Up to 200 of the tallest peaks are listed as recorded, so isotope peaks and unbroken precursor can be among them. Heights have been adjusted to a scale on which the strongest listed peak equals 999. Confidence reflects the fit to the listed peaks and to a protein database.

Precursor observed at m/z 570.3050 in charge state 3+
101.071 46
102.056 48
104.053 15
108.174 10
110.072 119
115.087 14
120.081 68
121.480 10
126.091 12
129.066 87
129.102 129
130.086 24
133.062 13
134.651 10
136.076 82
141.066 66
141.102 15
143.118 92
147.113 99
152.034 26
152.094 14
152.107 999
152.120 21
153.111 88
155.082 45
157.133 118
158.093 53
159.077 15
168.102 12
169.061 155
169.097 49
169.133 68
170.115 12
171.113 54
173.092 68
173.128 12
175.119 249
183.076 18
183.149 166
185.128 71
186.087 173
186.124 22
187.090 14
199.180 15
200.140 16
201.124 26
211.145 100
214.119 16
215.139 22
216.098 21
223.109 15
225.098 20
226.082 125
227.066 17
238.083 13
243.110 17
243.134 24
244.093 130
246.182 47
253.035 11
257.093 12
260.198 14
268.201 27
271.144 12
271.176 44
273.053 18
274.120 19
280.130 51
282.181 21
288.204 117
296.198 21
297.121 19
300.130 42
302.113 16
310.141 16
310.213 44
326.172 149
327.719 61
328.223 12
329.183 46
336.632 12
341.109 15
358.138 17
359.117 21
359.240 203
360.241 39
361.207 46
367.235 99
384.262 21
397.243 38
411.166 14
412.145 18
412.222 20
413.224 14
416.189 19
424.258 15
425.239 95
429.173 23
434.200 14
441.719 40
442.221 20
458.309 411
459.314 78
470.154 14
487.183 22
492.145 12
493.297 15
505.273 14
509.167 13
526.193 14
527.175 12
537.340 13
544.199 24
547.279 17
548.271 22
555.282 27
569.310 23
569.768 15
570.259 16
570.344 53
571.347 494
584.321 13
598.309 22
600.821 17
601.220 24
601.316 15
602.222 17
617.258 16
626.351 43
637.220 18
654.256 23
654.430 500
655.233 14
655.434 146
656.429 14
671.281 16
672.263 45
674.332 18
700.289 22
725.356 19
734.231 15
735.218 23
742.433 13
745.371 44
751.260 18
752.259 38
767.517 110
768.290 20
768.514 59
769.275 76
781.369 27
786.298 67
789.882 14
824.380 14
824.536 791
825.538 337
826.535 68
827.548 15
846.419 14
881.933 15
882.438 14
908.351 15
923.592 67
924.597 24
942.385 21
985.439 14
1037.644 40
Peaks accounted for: 101.071 immonium Q; 102.056 immonium E; 143.118 int(GI-CO); 157.133 int(AL-CO); 158.093 a2; 169.061 b2-NH3; 171.113 int(GI); 175.119 y1; 185.128 int(AL); 186.087 b2; 186.124 int(NV-CO); 187.090 b2 M+1; 214.119 int(NV); 216.098 int(NE-CO); 226.082 int(NE-H2O); 243.110 int(QN); 244.093 int(NE); 268.201 int(K(cr)V-CO); 271.176 y2-NH3; 288.204 y2; 296.198 int(K(cr)V); 300.130 b3; 310.213 int(IK(cr)); 327.719 y5^2; 328.223 y5^2 M+1; 341.109 int(NED-H2O); 358.138 int(DQN); 359.117 int(NED); 359.240 y3; 360.241 y3 M+1; 367.235 int(GIK(cr)); 384.262 y6^2; 411.166 b4-H2O; 412.145 b4-NH3; 429.173 b4; 458.309 y4; 459.314 y4 M+1; 487.183 int(QNED); 526.193 b5-H2O; 527.175 b5-NH3; 544.199 b5; 654.256 b6-H2O; 654.430 y5; 655.233 b6-NH3; 655.434 y5 M+1; 672.263 b6; 767.517 y6; 768.290 b7-H2O; 768.514 y6 M+1; 769.275 b7-NH3; 786.298 b7; 824.536 y7; 825.538 y7 M+1; 826.535 y7 M+2; 923.592 y8; 924.597 y8 M+1; 942.385 b9; 1037.644 y9
Potential peptides:
1. GQNEDQNVGIK(cr)VALR | 0.99
Precursor error: +1.6 ppm | Explained intensity: 52% | Bond coverage: 13 of 14

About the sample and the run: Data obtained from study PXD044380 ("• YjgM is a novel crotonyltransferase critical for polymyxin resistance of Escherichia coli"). organism=Escherichia coli. Sample details: material: whole-cell protein; genotype: wild type; extract: crotonyl-lysine peptide enrichment. The digestion used trypsin. Acquired on Q Exactive with HCD.